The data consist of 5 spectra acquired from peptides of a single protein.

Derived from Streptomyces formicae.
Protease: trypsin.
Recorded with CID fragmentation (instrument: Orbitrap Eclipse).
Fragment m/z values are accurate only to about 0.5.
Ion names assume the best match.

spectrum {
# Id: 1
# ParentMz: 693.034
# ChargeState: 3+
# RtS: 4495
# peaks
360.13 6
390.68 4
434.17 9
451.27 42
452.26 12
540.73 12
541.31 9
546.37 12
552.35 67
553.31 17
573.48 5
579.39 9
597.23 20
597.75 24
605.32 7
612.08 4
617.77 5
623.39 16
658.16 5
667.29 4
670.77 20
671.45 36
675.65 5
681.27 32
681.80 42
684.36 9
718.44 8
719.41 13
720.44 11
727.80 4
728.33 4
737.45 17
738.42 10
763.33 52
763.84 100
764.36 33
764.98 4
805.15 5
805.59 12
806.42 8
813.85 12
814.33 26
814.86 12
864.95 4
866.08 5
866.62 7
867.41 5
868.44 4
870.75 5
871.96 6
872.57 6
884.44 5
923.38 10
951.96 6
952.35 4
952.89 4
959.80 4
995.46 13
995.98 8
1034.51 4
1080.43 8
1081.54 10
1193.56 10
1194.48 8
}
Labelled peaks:
451.27,y1 +K(+304.21)
552.35,y2 +T
623.39,y3 +A
737.45,y4 +N
884.44,y5 +F
718.44,b4
1080.43,b7 +SC(+57.02)D
540.73,b7^2+
1193.56,b8 +L
597.75,b8^2+
670.77,b9^2+ +F
727.80,b10^2+ +N
763.84,b11^2+ +A
814.33,b12^2+ +T
605.32,y3-H2O
452.26,y1 isotope
553.31,y2 isotope
738.42,y4 isotope
1194.48,b8 isotope
Proposed sequence: (+304.21)-NLDASC(+57.02)DLFNATK(+304.21), probability 99%

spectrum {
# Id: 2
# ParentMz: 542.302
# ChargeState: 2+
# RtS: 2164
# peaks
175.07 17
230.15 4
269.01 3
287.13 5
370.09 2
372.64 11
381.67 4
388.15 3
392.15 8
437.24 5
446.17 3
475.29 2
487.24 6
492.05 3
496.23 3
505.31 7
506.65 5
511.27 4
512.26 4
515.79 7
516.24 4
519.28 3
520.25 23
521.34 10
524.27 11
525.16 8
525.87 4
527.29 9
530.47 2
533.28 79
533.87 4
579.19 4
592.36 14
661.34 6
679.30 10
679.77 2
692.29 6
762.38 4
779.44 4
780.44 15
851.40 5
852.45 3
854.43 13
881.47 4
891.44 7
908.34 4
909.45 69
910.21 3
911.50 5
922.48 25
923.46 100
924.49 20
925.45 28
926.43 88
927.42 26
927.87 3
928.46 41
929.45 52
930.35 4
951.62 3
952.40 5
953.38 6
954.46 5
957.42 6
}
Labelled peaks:
175.07,y1 +R
579.19,y5
692.29,y6 +L
392.15,b1 +(+304.21)-S
505.31,b2 +L
592.36,b3 +S
679.30,b4 +S
780.44,b5 +T
909.45,b6 +E
287.13,y2-NH3
388.15,y3-NH3
487.24,b2-H2O
661.34,b4-H2O
762.38,b5-H2O
891.44,b6-H2O
881.47,a6
533.28,precursor-H2O^2+
Proposed sequence: (+304.21)-SLSSTER, probability 99%

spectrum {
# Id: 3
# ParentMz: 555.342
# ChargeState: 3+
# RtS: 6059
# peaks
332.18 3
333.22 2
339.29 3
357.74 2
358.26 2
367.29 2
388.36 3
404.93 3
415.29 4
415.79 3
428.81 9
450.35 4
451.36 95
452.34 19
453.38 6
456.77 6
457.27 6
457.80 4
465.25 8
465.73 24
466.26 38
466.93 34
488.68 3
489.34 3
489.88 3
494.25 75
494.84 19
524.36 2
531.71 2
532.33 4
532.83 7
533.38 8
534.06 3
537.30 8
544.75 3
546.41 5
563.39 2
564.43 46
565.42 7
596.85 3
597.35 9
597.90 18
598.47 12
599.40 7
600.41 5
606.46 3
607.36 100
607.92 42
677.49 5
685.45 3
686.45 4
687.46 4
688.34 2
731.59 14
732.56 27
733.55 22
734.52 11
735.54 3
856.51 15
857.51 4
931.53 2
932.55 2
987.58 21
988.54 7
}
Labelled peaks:
451.36,y1 +K(+304.21)
564.43,y2 +L
677.49,y3 +L
404.93,y4^2+ +M
856.51,b5
428.81,b5^2+
987.58,b6 +M
494.25,b6^2+
607.36,b8^2+ +LL
546.41,y2-H2O
598.47,b8-H2O^2+
537.30,a2
452.34,y1 isotope
857.51,b5 isotope
988.54,b6 isotope
Proposed sequence: (+304.21)-IFYGAMLLK(+304.21), probability 99%

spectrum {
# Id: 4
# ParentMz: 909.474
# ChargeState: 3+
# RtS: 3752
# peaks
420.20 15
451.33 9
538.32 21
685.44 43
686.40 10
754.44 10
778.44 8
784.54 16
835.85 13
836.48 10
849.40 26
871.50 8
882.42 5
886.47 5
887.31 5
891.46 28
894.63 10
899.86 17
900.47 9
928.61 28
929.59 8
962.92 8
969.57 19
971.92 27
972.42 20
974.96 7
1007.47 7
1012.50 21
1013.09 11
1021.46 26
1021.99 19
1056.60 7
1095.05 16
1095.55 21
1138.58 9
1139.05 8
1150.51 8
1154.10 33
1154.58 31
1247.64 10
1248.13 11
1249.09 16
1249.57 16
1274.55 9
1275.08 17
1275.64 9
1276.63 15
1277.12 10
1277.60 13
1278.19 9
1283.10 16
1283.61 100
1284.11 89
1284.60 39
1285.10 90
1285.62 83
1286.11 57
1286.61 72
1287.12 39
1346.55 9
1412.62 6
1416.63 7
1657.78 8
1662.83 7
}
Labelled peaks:
451.33,y1 +K(+304.21)
538.32,y2 +S
685.44,y3 +F
784.54,y4 +V
871.50,y5 +S
1056.60,y7 +QG
974.96,y15^2+
1154.10,y18^2+ +TTR
420.20,b1 +(+304.21)-D
778.44,b4 +TTR
754.44,b11^2+
835.85,b12^2+ +Y
899.86,b13^2+ +Q
971.92,b15^2+ +GS
1021.46,b16^2+ +V
1138.58,b18^2+ +FS
962.92,b15-H2O^2+
1012.50,b16-H2O^2+
928.61,y6 or b14^2+
686.40,y3 isotope
Proposed sequence: (+304.21)-DTTRPGLQC(+57.02)SSYQGSVFSK(+304.21), probability 99%

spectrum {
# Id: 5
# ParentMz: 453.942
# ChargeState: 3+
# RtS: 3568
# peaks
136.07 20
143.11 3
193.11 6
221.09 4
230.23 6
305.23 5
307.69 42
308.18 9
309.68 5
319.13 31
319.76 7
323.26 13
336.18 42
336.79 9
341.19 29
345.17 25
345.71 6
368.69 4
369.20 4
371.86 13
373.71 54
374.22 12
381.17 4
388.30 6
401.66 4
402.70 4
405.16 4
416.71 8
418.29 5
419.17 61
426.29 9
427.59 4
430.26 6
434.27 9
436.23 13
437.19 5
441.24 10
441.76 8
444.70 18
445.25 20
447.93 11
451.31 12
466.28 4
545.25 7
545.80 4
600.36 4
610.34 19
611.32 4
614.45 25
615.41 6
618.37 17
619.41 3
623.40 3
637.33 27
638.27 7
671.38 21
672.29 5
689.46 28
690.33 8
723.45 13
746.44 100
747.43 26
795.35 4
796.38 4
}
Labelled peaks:
451.31,y1 +K(+304.21)
614.45,y2 +Y
307.69,y2^2+
671.38,y3 +G
371.86,y4^2+ +A
418.29,b1 +(+304.21)-L
618.37,b3 +EA
689.46,b4 +A
345.17,b4^2+
746.44,b5 +G
373.71,b5^2+
434.27,y1-NH3
600.36,b3-H2O
336.18,b4-H2O^2+ or y3^2+
447.93,precursor-H2O^3+
136.07,immonium Y
615.41,y2 isotope
619.41,b3 isotope
672.29,y3 isotope
690.33,b4 isotope
747.43,b5 isotope
Proposed sequence: (+304.21)-LEAAGYK(+304.21), probability 99%

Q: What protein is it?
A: Bifunctional protein (KY5_1314c, A0A291Q3Z8).

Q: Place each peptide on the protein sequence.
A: DTTRPGLQCSSYQGSVFSK (229-247), IFYGAMLLK (463-471), NLDASCDLFNATK (490-502), LEAAGYK (674-680), SLSSTER (775-781).

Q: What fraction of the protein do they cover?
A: Sequence coverage is 5% (55 of 1063 residues).